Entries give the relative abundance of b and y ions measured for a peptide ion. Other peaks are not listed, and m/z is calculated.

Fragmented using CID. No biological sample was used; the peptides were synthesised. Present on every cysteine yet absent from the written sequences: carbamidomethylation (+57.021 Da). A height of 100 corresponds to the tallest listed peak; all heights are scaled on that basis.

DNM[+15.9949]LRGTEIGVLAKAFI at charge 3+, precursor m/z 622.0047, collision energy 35
BEGIN PEAKS
1. 793.4219;100 [b15 2+]
2. 549.3395;70 [y5]
3. 601.7953;53 [b11 2+]
4. 658.3373;50 [b12 2+]
5. 662.4236;45 [y6]
6. 818.5134;28 [y8]
7. 478.3024;26 [y4]
8. 693.8559;25 [b13 2+]
9. 552.2611;19 [b10 2+]
10. 523.7504;16 [b9 2+]
11. 761.4920;14 [y7]
12. 757.9034;10 [b14 2+]
13. 467.2084;9 [b8 2+]
14. 933.4095;9 [b8]
15. 279.1703;7 [y2]
16. 1103.5150;5 [b10]
17. 1202.5834;4 [b11]
18. 1046.4935;3 [b9]
19. 381.2496;3 [y7 2+]
20. 466.3024;3 [y9 2+]
21. 931.5975;3 [y9]
22. 490.1966;3 [b4]
23. 609.8583;2 [y12 2+]
24. 646.2977;2 [b5]
25. 331.7154;2 [y6 2+]
26. 350.2074;2 [y3]
27. 687.9088;2 [y13 2+]
28. 804.3669;2 [b7]
29. 817.9686;2 [y15 2+]
30. 1386.7046;1 [b13]
31. 409.7604;1 [y8 2+]
32. 744.4509;1 [y14 2+]
33. 1315.6675;1 [b12]
34. 377.1125;1 [b3]
35. 703.3192;1 [b6]
36. 1060.6401;1 [y10]
37. 402.6871;1 [b7 2+]
38. 230.0771;1 [b2]
39. 581.3475;1 [y11 2+]
40. 530.8237;1 [y10 2+]
41. 352.1632;1 [b6 2+]
42. 323.6525;1 [b5 2+]
43. 275.1734;1 [y5 2+]
END PEAKS

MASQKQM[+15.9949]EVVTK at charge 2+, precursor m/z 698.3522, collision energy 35
BEGIN PEAKS
1. 597.3134;100 [y10 2+]
2. 1148.5438;56 [b10]
3. 850.4339;55 [y7]
4. 632.8319;40 [y11 2+]
5. 978.5289;36 [y8]
6. 248.1605;36 [y2]
7. 446.2973;33 [y4]
8. 347.2289;30 [y3]
9. 1049.4755;27 [b9]
10. 950.4070;25 [b8]
11. 674.3290;25 [b6]
12. 722.3753;21 [y6]
13. 625.2994;19 [b11 2+]
14. 546.2704;17 [b5]
15. 574.7756;17 [b10 2+]
16. 575.3399;17 [y5]
17. 1249.5916;16 [b11]
18. 418.1755;12 [b4]
19. 1193.6195;11 [y10]
20. 821.3644;9 [b7]
21. 525.2413;7 [b9 2+]
22. 553.7974;7 [y9 2+]
23. 1106.5874;7 [y9]
24. 290.1169;6 [b3]
25. 489.7681;6 [y8 2+]
26. 203.0849;3 [b2]
27. 1264.6566;3 [y11]
28. 475.7072;2 [b8 2+]
29. 411.1859;1 [b7 2+]
END PEAKS

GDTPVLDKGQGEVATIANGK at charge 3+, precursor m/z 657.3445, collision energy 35
BEGIN PEAKS
1. 848.9650;100 [y17 2+]
2. 648.8251;92 [b13 2+]
3. 674.3832;67 [y7]
4. 603.3461;46 [y6]
5. 750.9045;31 [y15 2+]
6. 684.3437;28 [b14 2+]
7. 636.8489;27 [y13 2+]
8. 773.4516;26 [y8]
9. 791.4096;21 [b16 2+]
10. 502.2984;21 [y5]
11. 389.2143;20 [y4]
12. 694.3624;20 [y14 2+]
13. 800.4387;16 [y16 2+]
14. 274.1034;15 [b3]
15. 318.1772;15 [y3]
16. 826.4305;14 [b8]
17. 826.9282;14 [b17 2+]
18. 572.8015;13 [y12 2+]
19. 544.2908;13 [y11 2+]
20. 583.3086;12 [b6]
21. 899.4889;12 [y18 2+]
22. 698.3356;12 [b7]
23. 734.8676;11 [b15 2+]
24. 506.2589;10 [b10 2+]
25. 912.4603;8 [b19 2+]
26. 534.7697;8 [b11 2+]
27. 470.2245;8 [b5]
28. 959.5156;6 [y10]
29. 902.4942;6 [y9]
30. 442.2296;6 [b9 2+]
31. 480.2614;6 [y10 2+]
32. 387.2294;5 [y8 2+]
33. 883.9496;5 [b18 2+]
34. 1011.5106;4 [b10]
35. 413.7189;4 [b8 2+]
36. 1068.5320;3 [b11]
37. 337.6952;3 [y7 2+]
38. 371.1561;3 [b4]
39. 204.1343;3 [y2]
40. 302.1767;3 [y6 2+]
41. 1197.5746;2 [b12]
42. 1087.5742;1 [y11]
43. 1144.5957;1 [y12]
44. 1296.6431;1 [b13]
45. 195.1108;1 [y4 2+]
END PEAKS

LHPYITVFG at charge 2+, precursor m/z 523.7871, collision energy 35
BEGIN PEAKS
1. 486.2711;100 [b8 2+]
2. 824.4665;76 [b7]
3. 223.1077;32 [y2]
4. 624.3504;28 [b5]
5. 423.2238;18 [y4]
6. 412.7369;7 [b7 2+]
7. 725.3981;6 [b6]
8. 511.2664;3 [b4]
9. 796.4240;3 [y7]
10. 322.1761;3 [y3]
11. 536.3079;2 [y5]
12. 251.1503;1 [b2]
13. 348.2030;1 [b3]
14. 467.2451;1 [y8 2+]
15. 699.3712;1 [y6]
16. 933.4828;1 [y8]
17. 971.5349;1 [b8]
18. 363.2027;1 [b6 2+]
19. 256.1368;1 [b4 2+]
END PEAKS